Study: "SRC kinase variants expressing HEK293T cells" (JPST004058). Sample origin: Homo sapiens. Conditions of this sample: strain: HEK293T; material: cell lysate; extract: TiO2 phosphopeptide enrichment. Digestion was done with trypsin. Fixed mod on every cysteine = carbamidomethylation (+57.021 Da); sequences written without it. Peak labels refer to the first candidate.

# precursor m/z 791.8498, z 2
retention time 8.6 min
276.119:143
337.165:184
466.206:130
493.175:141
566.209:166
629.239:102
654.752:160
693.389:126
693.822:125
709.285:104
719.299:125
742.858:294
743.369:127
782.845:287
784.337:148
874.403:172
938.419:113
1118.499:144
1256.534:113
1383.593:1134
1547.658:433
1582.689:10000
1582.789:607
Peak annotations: 337.165 b3, 466.206 b4, 654.752 b10 2+, 709.285 b6, 742.858 prec-H3PO4 2+, 782.845 prec-H2O 2+, 874.403 y6, 1383.593 y10, 1582.689 prec
Shortlist:
1. AQHEDQVEQY(+79.97)KK (0.90)
Mods: phosphorylation on Y10 | Monoisotopic mass: 1581.6825 Da | Precursor mass error: +1.6 ppm | Protein: Prelamin-A/C (LMNA, P02545) | Residues: 250-261 | Organism: Homo sapiens | Observed mass: 1581.685 Da | Residues the ladder does not order: A1-Q2, D5-Q6, V7-Y10